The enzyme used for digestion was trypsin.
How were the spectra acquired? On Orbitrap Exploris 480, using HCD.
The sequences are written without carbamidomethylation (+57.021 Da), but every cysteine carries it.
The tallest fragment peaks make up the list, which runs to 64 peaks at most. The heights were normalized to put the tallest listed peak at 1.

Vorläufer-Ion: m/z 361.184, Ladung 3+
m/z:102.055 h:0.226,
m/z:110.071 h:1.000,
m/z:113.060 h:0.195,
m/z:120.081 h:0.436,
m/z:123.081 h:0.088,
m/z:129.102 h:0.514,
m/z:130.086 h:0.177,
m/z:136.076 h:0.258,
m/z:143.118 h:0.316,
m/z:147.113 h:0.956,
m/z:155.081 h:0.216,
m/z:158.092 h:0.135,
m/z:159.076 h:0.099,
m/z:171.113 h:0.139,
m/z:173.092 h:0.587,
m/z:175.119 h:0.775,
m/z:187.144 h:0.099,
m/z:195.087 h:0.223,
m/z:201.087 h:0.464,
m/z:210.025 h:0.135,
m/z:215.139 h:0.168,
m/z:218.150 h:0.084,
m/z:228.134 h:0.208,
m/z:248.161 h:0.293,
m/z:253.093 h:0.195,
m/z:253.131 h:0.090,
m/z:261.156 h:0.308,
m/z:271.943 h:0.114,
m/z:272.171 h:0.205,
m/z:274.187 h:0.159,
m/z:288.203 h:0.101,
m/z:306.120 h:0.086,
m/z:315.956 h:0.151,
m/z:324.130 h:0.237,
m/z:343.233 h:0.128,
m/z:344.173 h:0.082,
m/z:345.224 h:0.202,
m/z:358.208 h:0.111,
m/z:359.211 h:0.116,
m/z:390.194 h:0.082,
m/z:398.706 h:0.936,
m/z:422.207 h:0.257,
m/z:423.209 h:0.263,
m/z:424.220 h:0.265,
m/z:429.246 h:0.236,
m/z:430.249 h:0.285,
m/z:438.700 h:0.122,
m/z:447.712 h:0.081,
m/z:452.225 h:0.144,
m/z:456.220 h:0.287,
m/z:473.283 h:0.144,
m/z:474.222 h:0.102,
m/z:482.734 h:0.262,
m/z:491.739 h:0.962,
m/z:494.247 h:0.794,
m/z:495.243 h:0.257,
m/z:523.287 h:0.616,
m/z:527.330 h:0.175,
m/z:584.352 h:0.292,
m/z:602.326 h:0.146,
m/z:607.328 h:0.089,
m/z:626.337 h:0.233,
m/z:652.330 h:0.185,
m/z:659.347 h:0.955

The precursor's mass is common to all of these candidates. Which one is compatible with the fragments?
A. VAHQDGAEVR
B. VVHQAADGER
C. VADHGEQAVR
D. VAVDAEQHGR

Answer: C (VADHGEQAVR). Totals of matched b and y ions: 5 for A, 2 for B, 10 for C and 4 for D.

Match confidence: 0.99
Assigned peaks: 102.055 [E immonium] | 110.071 [H immonium] | 143.118 [a2+] | 158.092 [y1-NH3+] | 171.113 [b2+] | 175.119 [y1+] | 274.187 [y2+] | 324.130 [internal ADH] | 345.224 [y3+] | 390.194 [y7-NH3++] | 398.706 [y7++] | 447.712 [y8-NH3++] | 456.220 [y8++] | 473.283 [y4+] | 482.734 [y9-H2O++] | 491.739 [y9++] | 602.326 [y5+] | 659.347 [y6+]